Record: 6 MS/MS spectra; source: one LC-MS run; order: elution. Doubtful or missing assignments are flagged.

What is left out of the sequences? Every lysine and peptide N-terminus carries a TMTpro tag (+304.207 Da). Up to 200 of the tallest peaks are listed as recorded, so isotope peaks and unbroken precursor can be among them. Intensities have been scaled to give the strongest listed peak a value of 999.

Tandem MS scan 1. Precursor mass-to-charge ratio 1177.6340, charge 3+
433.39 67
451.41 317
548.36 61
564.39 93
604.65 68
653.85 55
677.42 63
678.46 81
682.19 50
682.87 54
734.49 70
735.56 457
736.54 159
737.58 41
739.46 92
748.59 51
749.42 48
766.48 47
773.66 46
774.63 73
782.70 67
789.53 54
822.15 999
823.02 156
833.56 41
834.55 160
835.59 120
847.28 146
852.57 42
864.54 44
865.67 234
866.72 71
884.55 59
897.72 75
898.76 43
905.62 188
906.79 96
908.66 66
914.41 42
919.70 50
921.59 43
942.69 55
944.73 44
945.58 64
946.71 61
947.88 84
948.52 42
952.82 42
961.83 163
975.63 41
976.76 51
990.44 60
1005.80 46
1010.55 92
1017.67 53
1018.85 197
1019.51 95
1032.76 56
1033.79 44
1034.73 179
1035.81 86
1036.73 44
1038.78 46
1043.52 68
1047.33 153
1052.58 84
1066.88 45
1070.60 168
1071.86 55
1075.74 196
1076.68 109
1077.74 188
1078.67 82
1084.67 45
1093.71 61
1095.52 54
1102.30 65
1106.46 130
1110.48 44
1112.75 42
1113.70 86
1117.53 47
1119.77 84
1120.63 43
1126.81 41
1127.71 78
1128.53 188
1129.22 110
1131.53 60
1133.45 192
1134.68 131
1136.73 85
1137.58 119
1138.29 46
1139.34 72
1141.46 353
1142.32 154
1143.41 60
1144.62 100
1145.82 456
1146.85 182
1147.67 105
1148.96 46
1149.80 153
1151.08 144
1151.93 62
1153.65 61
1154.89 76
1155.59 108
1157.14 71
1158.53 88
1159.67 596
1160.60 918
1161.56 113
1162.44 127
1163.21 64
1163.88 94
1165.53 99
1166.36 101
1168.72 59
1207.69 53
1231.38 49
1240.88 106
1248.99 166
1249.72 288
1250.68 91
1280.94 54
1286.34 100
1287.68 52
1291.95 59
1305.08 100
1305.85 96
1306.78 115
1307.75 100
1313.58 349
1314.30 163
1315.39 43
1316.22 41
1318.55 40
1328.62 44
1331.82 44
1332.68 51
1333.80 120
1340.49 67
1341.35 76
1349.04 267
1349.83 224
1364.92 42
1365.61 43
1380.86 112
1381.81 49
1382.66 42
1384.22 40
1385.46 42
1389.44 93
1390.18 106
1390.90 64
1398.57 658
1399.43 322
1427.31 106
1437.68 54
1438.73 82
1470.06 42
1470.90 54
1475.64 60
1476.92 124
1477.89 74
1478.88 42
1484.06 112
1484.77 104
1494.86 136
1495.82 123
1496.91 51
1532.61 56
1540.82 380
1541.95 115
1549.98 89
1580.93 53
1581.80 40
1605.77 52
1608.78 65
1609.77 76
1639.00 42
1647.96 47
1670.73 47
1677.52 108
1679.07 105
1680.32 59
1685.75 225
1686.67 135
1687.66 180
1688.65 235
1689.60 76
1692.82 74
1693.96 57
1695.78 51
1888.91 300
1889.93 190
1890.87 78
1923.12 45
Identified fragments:
y1: 451.41
y2: 564.39
y3: 678.46
y4: 735.56
y5: 834.55
y6: 905.62
y7: 1034.73
y10: 1380.86
y12: 1494.86
y18 2+: 1084.67
y23 2+: 1333.80
y24 2+: 1549.98
b2: 865.67
b4: 1093.71
b5: 1207.69
b6: 1306.78
b8: 1476.92
b10 2+: 847.28
b12 2+: 961.83
b16 2+: 1141.46
b19 2+: 1313.58
b21 2+: 1398.57
b22 2+: 1427.31
b24 2+: 1540.82
y7-NH3: 1017.67
b3-H2O: 944.73
b4-H2O or y18-H2O 2+: 1075.74
y4 iso1: 736.54
b2 iso1: 866.72
y6 iso1: 906.79
y7 iso1: 1035.81
b6 iso1: 1307.75
y10 iso1: 1381.81
b8 iso1: 1477.89
y12 iso1: 1495.82
Candidates:
* QKPMNVGLSETQN(deam)GGMSQEAVGNIK (60%)
* QKPMN(deam)VGLSETQNGGMSQEAVGNIK (10%)
* Q(deam)KPMNVGLSETQNGGMSQEAVGNIK (5%)
Too few site-determining ions to place the modification firmly.

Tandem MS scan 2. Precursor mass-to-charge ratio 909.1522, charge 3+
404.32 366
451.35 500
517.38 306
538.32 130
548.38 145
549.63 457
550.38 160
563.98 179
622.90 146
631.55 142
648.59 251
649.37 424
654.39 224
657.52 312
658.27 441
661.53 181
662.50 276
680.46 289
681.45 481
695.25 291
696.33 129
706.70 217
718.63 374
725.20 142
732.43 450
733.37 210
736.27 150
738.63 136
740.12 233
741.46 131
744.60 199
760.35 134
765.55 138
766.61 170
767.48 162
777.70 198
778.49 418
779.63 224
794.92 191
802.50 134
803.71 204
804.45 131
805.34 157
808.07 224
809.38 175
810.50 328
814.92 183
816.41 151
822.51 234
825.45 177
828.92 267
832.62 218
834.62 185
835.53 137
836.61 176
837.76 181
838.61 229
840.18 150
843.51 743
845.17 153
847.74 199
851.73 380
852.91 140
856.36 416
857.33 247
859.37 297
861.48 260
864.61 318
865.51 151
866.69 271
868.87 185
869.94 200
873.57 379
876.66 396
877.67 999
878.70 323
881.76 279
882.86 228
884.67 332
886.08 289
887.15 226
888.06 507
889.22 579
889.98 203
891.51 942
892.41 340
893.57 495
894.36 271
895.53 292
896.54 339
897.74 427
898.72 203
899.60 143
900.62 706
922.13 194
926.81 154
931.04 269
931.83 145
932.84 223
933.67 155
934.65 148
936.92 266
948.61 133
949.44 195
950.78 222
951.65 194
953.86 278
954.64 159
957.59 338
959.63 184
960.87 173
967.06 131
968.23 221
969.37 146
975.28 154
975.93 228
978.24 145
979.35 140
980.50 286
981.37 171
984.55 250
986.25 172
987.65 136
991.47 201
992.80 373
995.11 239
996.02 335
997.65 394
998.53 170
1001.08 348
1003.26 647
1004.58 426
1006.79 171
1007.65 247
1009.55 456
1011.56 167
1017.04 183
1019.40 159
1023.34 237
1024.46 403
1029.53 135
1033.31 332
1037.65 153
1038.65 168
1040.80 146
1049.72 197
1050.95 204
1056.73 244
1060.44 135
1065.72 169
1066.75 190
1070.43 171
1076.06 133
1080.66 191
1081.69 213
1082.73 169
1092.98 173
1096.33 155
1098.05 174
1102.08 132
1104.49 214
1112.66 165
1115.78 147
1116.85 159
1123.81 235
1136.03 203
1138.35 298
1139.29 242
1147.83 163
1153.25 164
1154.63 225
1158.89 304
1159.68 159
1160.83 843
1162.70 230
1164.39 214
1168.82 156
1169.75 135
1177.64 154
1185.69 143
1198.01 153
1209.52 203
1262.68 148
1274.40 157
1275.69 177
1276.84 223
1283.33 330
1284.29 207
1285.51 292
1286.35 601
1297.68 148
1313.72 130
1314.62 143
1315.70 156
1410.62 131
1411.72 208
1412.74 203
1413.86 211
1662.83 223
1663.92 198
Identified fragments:
y1: 451.35
y3: 661.53
y4: 718.63
y9: 1315.70
y12 2+: 814.92
y15 2+: 997.65
b5: 732.43
b8 2+: 549.63
b10: 1313.72
b10 2+: 657.52
b11: 1410.62
b14 2+: 896.54
b16 2+: 1004.58
b17 2+: 1033.31
y7 or b18 2+: 1081.69
b5 iso1: 733.37
Candidates:
* GAALDVHESEPFSFSQ(deam)GPLK (60%)

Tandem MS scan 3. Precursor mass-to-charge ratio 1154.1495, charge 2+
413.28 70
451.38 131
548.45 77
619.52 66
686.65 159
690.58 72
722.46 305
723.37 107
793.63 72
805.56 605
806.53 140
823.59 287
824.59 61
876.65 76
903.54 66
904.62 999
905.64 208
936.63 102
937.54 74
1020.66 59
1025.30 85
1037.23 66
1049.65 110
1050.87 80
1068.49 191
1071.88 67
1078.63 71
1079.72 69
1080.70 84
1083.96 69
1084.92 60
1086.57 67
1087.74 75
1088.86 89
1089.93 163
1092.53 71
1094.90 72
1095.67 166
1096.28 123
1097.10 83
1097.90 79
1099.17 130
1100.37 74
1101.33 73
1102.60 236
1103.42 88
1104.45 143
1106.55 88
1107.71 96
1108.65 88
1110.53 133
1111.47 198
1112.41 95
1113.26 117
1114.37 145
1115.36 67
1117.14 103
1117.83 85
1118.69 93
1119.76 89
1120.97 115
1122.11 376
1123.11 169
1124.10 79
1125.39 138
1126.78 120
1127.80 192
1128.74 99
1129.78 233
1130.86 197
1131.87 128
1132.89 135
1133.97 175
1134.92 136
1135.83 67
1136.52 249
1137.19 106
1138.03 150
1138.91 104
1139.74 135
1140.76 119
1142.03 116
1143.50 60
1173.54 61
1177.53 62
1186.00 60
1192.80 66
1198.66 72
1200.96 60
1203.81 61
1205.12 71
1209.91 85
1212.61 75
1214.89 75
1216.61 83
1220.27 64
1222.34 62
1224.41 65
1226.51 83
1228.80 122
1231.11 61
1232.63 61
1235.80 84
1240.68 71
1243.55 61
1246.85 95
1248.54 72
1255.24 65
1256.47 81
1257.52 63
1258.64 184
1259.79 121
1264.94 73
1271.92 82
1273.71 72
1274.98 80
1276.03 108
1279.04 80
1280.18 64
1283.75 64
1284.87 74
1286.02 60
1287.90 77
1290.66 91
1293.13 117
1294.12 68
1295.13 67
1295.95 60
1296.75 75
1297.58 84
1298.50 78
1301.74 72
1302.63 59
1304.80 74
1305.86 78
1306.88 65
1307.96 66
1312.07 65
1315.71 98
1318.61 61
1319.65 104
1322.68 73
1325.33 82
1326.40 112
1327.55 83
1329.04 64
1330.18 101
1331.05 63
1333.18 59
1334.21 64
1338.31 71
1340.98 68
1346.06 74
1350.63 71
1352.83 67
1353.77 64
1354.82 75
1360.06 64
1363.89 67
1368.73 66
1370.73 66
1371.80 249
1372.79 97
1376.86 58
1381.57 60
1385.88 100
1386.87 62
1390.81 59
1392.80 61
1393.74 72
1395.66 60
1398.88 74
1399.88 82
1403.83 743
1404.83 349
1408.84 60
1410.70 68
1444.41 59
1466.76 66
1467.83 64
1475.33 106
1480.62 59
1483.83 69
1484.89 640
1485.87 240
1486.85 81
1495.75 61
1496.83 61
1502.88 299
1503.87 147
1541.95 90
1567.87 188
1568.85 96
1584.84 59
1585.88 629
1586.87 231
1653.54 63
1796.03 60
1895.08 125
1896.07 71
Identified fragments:
y4: 413.28
y7: 722.46
y8: 823.59
y9: 936.63
y10: 1049.65
y13: 1403.83
y14: 1502.88
b3: 619.52
b4: 690.58
b5: 805.56
b6: 904.62
b9: 1258.64
b10: 1371.80
b11: 1484.89
b12: 1585.88
b14: 1796.03
b15: 1895.08
b9-H2O: 1240.68
b10-NH3: 1354.82
b12-H2O: 1567.87
a6: 876.65
a8: 1102.60
y7 iso1: 723.37
b5 iso1: 806.53
y8 iso1: 824.59
b6 iso1: 905.64
y9 iso1: 937.54
b9 iso1: 1259.79
b10 iso1: 1372.79
y13 iso1: 1404.83
b11 iso1: 1485.87
y14 iso1: 1503.87
b12-H2O iso1: 1568.85
b12 iso1: 1586.87
b15 iso1: 1896.07
Candidates:
* SLNADVPEQLITPLVSLGH (90%)

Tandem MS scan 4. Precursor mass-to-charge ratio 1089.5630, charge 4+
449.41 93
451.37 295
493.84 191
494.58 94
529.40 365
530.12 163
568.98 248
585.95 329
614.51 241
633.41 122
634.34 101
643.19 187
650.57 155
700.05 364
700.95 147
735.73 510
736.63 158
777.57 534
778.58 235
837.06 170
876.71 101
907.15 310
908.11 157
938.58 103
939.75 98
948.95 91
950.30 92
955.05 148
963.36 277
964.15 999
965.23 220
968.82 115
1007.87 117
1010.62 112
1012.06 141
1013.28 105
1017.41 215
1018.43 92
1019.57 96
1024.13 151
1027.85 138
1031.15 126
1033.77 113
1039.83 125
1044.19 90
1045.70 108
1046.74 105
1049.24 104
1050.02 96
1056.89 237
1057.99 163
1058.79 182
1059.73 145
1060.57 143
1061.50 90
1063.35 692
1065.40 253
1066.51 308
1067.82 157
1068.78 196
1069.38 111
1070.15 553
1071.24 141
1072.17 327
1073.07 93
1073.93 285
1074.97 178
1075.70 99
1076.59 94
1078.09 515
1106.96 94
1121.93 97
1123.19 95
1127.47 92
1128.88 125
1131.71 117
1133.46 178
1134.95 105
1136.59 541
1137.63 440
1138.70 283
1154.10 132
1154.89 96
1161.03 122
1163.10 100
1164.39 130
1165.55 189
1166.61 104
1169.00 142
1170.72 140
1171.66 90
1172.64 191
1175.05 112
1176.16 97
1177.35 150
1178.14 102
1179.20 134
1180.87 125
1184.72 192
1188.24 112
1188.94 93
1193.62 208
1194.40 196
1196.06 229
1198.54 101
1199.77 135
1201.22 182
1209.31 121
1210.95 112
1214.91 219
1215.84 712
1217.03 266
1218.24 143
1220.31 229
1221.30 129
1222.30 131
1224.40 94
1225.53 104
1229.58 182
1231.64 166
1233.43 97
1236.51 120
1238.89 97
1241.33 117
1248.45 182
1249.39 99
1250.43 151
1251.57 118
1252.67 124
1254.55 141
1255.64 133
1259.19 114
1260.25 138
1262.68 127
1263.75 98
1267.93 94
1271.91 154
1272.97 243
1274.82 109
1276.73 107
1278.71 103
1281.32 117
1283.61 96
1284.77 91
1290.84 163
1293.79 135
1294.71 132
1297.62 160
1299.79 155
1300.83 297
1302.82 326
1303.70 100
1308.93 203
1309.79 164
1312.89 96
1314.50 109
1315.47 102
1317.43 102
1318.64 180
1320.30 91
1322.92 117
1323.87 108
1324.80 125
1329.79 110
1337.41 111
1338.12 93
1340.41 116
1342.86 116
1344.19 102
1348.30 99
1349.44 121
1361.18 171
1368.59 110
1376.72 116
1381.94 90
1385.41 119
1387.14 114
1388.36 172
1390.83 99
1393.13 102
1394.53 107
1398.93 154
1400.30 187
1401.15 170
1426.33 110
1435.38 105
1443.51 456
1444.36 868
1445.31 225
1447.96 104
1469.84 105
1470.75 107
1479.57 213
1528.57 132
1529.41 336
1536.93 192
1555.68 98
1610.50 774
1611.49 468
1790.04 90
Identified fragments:
y1: 451.37
y2: 614.51
y3: 777.57
y6: 1136.59
y7: 1299.79
y18 2+: 1271.91
y21 2+: 1443.51
b8 2+: 529.40
b9: 1170.72
b9 2+: 585.95
b11: 1398.93
b11 2+: 700.05
b12: 1469.84
b12 2+: 735.73
b15 2+: 907.15
b17 2+: 1012.06
b20 2+: 1154.10
b21 2+: 1210.95
b26 2+: 1528.57
y3 iso1: 778.58
y6 iso1: 1137.63
b9 iso1: 1171.66
b12 iso1: 1470.75
Candidates:
* HLDSSAAAIIDAPMDIPGLNLSQQEYYPYVYYK at M+1 (50%)
* HLDSSAAAIIDAPMDIPGLNLSQ(deam)QEYYPYVYYK (15%)
* HLDSSAAAIIDAPMDIPGLN(deam)LSQQEYYPYVYYK (15%)
* HLDSSAAAIIDAPMDIPGLNLSQQ(deam)EYYPYVYYK (5%)

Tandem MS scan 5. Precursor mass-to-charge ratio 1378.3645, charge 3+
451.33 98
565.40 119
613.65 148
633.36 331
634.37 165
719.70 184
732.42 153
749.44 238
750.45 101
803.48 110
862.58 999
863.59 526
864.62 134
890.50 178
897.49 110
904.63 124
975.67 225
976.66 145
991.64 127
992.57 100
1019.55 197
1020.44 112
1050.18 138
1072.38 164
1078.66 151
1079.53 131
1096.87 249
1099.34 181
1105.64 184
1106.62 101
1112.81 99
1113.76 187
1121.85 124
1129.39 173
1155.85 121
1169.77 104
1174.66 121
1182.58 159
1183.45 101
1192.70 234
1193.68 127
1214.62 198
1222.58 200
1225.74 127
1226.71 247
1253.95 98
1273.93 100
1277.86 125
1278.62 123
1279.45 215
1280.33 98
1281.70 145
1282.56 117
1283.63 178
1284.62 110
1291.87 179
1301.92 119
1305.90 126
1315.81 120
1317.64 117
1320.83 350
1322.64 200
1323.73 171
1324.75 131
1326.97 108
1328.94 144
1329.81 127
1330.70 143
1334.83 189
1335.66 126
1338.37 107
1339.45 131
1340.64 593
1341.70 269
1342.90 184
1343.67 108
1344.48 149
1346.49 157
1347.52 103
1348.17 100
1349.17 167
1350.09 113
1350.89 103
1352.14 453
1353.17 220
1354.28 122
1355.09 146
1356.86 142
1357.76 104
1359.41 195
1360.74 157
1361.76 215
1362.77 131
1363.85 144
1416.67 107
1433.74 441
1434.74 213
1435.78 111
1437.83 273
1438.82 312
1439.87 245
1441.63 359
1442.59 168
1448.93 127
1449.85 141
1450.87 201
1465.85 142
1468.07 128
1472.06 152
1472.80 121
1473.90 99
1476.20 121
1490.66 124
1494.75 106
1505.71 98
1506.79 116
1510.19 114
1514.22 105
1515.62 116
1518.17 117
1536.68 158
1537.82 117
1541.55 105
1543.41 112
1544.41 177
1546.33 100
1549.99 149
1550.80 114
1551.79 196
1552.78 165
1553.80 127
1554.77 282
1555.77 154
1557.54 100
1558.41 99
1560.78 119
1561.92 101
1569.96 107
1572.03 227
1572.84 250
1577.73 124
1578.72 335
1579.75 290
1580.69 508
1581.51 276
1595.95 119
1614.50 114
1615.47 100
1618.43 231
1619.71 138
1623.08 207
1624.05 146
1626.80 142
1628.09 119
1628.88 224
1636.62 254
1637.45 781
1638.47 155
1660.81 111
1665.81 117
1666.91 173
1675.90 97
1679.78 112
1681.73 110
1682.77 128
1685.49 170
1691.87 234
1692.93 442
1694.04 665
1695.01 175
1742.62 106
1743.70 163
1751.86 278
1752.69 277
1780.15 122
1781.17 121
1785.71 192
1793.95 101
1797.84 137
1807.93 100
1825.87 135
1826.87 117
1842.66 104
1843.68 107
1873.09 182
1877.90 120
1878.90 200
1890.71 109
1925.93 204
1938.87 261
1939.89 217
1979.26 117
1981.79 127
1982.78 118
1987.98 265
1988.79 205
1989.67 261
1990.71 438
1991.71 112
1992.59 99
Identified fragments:
y1: 451.33
y2: 565.40
y6: 975.67
y7: 1112.81
y8: 1225.74
y9: 1340.64
y10: 1437.83
y11: 1551.79
y13: 1793.95
y24 2+: 1572.03
y26 2+: 1692.93
b4: 749.44
b6: 991.64
b7: 1105.64
b8: 1192.70
b10: 1449.85
b11: 1578.72
b12: 1691.87
b13: 1877.90
b19 2+: 1291.87
y5 or b5: 862.58
y25 2+ or b25 2+: 1636.62
b4 iso1: 750.45
y6 iso1: 976.66
b6 iso1: 992.57
b7 iso1: 1106.62
b8 iso1: 1193.68
y9 iso1: 1341.70
y11 iso1: 1552.78
Candidates:
* SIEDIENSWAELWNSNFELNPDLHLPAENK (99%)

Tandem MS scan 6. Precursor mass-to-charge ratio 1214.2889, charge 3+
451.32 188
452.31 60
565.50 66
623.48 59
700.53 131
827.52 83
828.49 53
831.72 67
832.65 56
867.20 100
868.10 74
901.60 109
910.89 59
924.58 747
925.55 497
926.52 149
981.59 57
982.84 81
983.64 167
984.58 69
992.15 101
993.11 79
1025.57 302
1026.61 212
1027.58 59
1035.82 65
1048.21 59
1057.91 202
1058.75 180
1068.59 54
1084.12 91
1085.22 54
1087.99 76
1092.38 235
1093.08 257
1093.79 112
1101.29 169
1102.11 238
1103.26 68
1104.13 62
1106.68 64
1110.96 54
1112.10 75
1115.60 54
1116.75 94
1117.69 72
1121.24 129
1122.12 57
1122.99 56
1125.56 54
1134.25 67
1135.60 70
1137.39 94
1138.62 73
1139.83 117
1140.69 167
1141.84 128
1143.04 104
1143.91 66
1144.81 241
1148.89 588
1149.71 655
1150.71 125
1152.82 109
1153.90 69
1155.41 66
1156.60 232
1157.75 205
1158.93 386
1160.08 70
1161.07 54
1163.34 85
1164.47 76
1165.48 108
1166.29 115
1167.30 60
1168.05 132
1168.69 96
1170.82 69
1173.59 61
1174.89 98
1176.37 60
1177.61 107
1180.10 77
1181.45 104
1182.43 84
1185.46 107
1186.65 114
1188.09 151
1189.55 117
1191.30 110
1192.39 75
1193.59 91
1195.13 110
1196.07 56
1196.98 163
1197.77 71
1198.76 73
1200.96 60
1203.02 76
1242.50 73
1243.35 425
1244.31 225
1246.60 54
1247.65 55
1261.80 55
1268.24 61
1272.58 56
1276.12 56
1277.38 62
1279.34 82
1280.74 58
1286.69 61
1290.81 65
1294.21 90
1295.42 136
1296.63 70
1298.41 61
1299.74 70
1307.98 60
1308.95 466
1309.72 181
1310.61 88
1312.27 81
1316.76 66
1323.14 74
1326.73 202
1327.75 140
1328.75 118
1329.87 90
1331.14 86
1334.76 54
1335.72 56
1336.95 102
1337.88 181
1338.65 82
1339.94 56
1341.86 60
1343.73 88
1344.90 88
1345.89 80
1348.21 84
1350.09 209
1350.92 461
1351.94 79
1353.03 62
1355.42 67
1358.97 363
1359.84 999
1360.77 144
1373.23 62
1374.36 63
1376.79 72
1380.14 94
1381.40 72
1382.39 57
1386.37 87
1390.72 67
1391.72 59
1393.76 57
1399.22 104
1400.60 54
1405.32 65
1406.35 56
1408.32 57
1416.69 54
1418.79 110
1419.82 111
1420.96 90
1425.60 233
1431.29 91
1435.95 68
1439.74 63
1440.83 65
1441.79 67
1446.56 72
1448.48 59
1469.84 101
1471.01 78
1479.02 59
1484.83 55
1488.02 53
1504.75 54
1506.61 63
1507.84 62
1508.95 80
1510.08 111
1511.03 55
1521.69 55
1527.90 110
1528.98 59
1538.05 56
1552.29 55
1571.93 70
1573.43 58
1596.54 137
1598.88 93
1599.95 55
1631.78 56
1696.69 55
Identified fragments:
y1: 451.32
y3: 623.48
y5: 827.52
y6: 924.58
y7: 1025.57
y8: 1156.60
y10: 1326.73
y19 2+: 1168.05
y23 2+: 1419.82
b10: 1418.79
b13 2+: 867.20
b15 2+: 992.15
b17 2+: 1101.29
b22 2+: 1358.97
b14-H2O 2+: 901.60
y1 iso1: 452.31
y5 iso1: 828.49
y6 iso1: 925.55
y10 iso1: 1327.75
Candidates:
* GVFHGIENFINEASYMSILGMTPGFGDK at M+1 (55%)
* GVFHGIENFIN(deam)EASYMSILGMTPGFGDK (15%)
* GVFHGIEN(deam)FINEASYMSILGMTPGFGDK (10%)

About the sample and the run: Sample from Homo sapiens. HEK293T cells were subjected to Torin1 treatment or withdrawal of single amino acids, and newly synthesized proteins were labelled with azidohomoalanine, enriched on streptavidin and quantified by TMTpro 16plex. Recorded for this sample: strain: HEK293T; material: cultured cells; extract: AHA-labelled newly synthesized proteins, streptavidin enrichment. The peptides result from digestion with trypsin. The instrument was Orbitrap Fusion Lumos, and the fragmentation method was CID. Fragment tolerance: 0.5 m/z.